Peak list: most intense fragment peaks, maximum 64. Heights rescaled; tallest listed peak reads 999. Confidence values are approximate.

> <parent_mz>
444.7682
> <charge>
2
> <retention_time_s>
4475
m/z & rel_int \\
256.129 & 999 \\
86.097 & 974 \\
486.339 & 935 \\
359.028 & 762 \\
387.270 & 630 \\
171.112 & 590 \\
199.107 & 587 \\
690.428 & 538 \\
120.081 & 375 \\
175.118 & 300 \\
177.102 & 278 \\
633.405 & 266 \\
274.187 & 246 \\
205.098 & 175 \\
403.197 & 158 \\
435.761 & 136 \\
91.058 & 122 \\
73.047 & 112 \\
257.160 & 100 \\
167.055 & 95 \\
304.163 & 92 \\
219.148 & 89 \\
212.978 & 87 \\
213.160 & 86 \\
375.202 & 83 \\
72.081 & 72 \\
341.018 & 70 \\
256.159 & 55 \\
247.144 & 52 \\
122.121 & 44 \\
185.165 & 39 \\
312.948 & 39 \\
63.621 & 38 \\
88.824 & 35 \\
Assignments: b3 = 256.129, imm(L/I) = 86.097, y4 = 486.339, y3 = 387.270, a2 = 171.112, b2 = 199.107, y6 = 690.428, imm(F) = 120.081, y1 = 175.118, internal GF-CO = 177.102, y5 = 633.405, y2 = 274.187, internal GF = 205.098, b4 = 403.197, precursor-H2O^2+ = 435.761, y2-NH3 = 257.160, internal GFV = 304.163, internal FV-CO = 219.148, internal VI = 213.160, a4 = 375.202, imm(V) = 72.081, internal FV = 247.144, internal VI-CO = 185.165
Candidate sequences:
#1 [Formyl]-GIGFVIVR (90%)
Error: -1.2 ppm
Explained intensity: 84%
Backbone bonds with an ion: 6 of 7
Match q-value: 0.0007
Protein: Carbonyl reductase [NADPH] 1 (CBR1, Q3SZD7)
Residues: 16-23
Organism: Bos taurus
Neutral mass: 887.522 Da
Stretches of unproven order: G1-I2

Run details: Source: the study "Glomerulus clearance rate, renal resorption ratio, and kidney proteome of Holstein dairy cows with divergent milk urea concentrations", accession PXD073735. The material is from Bos taurus. Conditions of this sample: strain: German Holstein; material: kidney cortex and medulla; medium: total mixed ration, 15% crude protein. Protease: trypsin. MS instrument: Q Exactive HF.